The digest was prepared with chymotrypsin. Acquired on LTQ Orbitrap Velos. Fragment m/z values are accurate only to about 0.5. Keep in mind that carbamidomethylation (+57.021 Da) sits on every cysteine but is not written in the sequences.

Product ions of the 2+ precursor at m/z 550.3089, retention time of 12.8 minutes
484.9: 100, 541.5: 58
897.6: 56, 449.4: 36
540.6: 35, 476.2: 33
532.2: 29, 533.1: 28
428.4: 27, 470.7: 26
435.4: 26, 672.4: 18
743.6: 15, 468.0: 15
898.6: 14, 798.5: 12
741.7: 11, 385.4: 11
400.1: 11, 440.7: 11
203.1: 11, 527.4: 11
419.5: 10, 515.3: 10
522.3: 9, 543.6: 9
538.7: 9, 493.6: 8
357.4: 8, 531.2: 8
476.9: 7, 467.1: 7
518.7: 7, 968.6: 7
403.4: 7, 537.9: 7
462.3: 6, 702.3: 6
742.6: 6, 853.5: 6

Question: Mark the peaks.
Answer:
b10++ or y10-H2O++: 484.9
precursor-H2O++: 541.5
b9: 897.6
b9++: 449.4
b5: 428.4
y6: 672.4
y7: 743.6
b9 13C: 898.6
b8: 798.5
y2: 203.1
y5-NH3: 527.4
b4: 357.4

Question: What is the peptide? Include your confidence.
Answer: IGDAAKNQVAL - very high